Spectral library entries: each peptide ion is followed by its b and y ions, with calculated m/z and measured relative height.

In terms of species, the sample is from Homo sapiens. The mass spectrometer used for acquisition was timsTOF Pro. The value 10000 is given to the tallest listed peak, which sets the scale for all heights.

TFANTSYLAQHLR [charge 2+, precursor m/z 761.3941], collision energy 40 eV
249.123(8594) "b2"
320.160(7188) "b3"
425.262(1719) "y3"
434.203(8125) "b4"
535.251(3594) "b5"
553.320(6562) "y4"
624.358(7188) "y5"
737.442(1562) "y6"
898.430(6875) "b8"
900.505(4688) "y7"
969.468(3281) "b9"
987.537(3438) "y8"
1088.585(9375) "y9"
1202.628(6719) "y10"
1273.665(10000) "y11"

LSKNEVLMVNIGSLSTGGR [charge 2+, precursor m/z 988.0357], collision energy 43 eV
289.162(6133) "y3"
329.218(2800) "b3"
390.210(4800) "y4"
443.261(7866) "b4"
477.242(6133) "y5"
572.304(5732) "b5"
590.326(6533) "y6"
671.372(10000) "b6"
677.358(3066) "y7"
734.379(5068) "y8"
784.456(8398) "b7"
847.463(3467) "y9"
915.497(1733) "b8"
961.506(3066) "y10"
1014.565(1466) "b9"
1060.575(2800) "y11"
1191.615(6265) "y12"
1241.692(1466) "b11"
1304.699(3467) "y13"

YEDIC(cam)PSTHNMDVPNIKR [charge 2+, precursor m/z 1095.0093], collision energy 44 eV
408.140(5806) "b3"
416.298(3386) "y3"
521.224(3225) "b4"
627.394(5083) "y5"
681.255(806) "b5"
726.462(10000) "y6"
841.489(2581) "y7"
865.340(3708) "b7"
1103.446(1774) "b9"
1223.631(2258) "y10"
1324.679(3872) "y11"
1348.530(2983) "b11"
1463.557(3628) "b12"
1508.764(1774) "y13"

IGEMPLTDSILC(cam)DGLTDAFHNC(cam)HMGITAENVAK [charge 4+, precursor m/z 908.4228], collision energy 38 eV
218.150(1357) "y2"
300.155(9814) "b3"
431.196(10000) "b4"
431.261(1235) "y4"
517.271(2346) "y10++"
528.249(2900) "b5"
560.304(1790) "y5"
585.800(2839) "y11++"
631.341(4507) "y6"
641.333(1420) "b6"
665.816(1605) "y12++"
722.837(3518) "y13++"
732.389(2346) "y7"
742.380(617) "b7"
791.367(3889) "y14++"
845.473(1852) "y8"
857.407(2532) "b8"
864.901(1666) "y15++"
900.419(2532) "y16++"
902.494(1235) "y9"
944.439(679) "b9"
957.933(2346) "y17++"
1008.457(2532) "y18++"
1033.535(2161) "y10"
1057.523(679) "b10"
1064.999(3396) "y19++"
1093.510(5186) "y20++"
1094.008(4197) "b20++"
1151.023(1296) "y21++"
1151.030(2469) "b21++"
1170.594(1666) "y11"
1170.608(3579) "b11"
1231.038(3765) "y22++"
1231.045(1420) "b22++"
1287.580(679) "y23++"
1299.575(1852) "b23++"
1344.122(2346) "y24++"
1387.638(1543) "y25++"
1445.665(3518) "b13"
1581.726(1482) "y14"

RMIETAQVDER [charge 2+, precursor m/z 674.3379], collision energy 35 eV
304.162(10000) "y2"
419.188(5059) "y3"
518.257(1294) "y4"
530.276(1530) "b4"
631.323(7764) "b5"
646.315(3882) "y5"
702.360(1177) "b6"
818.400(1765) "y7"
830.419(1294) "b7"
929.487(6001) "b8"
947.443(3059) "y8"
1044.514(5884) "b9"
1173.557(5649) "b10"
1191.567(1177) "y10"

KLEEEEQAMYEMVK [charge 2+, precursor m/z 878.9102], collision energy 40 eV
371.229(2157) "b3"
377.222(4314) "y3"
500.271(6665) "b4"
629.314(8237) "b5"
669.328(10000) "y5"
758.357(9414) "b6"
871.405(8037) "y7"
957.452(2354) "b8"
1380.599(5293) "b11"
1386.592(5488) "y11"